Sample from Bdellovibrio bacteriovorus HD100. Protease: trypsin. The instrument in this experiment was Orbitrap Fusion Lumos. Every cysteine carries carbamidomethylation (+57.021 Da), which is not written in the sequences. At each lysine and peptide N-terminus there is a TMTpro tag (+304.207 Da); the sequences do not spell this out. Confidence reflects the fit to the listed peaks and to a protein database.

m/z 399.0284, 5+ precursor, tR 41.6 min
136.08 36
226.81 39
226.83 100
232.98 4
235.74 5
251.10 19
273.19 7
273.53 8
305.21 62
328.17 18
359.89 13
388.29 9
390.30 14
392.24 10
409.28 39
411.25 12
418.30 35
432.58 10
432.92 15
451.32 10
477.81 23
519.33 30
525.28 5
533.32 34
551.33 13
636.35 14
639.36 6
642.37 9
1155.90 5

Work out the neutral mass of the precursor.
Mass (neutral) 1990.106 Da, computed as (m/z − 1.00728) × 5.

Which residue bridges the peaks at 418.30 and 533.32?
Gap: 115.02 | Match: aspartate (D) | Residue mass: 115.03

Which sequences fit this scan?
LDYGHM(ox)HPIRK (firm, 99%)

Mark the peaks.
136.08 = immonium Y; 273.19 = y4+++; 305.21 = cleaved tag; 390.30 = a1; 409.28 = y4++; 418.30 = b1; 432.58 = y8+++; 432.92 = y8+++ isotope; 451.32 = y1; 477.81 = y5++; 519.33 = y6-CH4SO++; 525.28 = y10+++; 533.32 = b2; 551.33 = y6++